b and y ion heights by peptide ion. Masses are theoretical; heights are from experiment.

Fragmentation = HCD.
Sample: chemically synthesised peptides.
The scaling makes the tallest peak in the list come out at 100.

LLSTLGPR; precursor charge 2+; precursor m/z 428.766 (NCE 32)
175.1190 / 2 [y1]
227.1754 / 12 [b2]
272.1717 / 2 [y2]
314.2074 / 1 [b3]
329.1932 / 11 [y3]
442.2773 / 9 [y4]
543.3250 / 10 [y5]
630.3569 / 100 [y6]
743.4410 / 16 [y7]

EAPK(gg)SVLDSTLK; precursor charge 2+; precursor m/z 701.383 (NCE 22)
448.2766 / 2 [y4]
563.3035 / 2 [y5]
601.3430 / 100 [y10^2]
636.8615 / 2 [y11^2]
676.3876 / 3 [y6]
775.4560 / 2 [y7]
862.4880 / 6 [y8]
1201.6787 / 3 [y10]

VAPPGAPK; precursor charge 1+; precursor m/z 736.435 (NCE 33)
147.1128 / 1 [y1]
171.1128 / 2 [b2]
244.1656 / 13 [y2]
268.1656 / 1 [b3]
315.2027 / 2 [y3]
372.2242 / 2 [y4]
422.2398 / 3 [b5]
469.2769 / 17 [y5]
493.2769 / 14 [b6]
566.3297 / 100 [y6]
637.3668 / 5 [y7]

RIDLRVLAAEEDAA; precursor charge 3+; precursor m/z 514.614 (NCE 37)
161.0921 / 10 [y2]
270.1924 / 1 [b2]
327.7059 / 2 [b5^2]
377.2401 / 1 [b6^2]
385.2194 / 20 [b3]
433.7822 / 4 [b7^2]
469.3007 / 11 [b8^2]
504.8193 / 20 [b9^2]
569.3406 / 33 [b10^2]
633.8619 / 20 [b11^2]
691.3754 / 100 [b12^2]
726.8939 / 4 [b13^2]
753.4730 / 2 [b6]

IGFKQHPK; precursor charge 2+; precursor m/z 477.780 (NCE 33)
147.1128 / 30 [y1]
171.1128 / 12 [b2]
244.1656 / 100 [y2]
319.1927 / 6 [y5^2]
381.2245 / 14 [y3]
392.7269 / 17 [y6^2]
421.2376 / 54 [y7^2]
509.2831 / 21 [y4]
574.3348 / 14 [b5]
637.3780 / 24 [y5]
711.3937 / 47 [b6]
784.4464 / 15 [y6]
841.4679 / 42 [y7]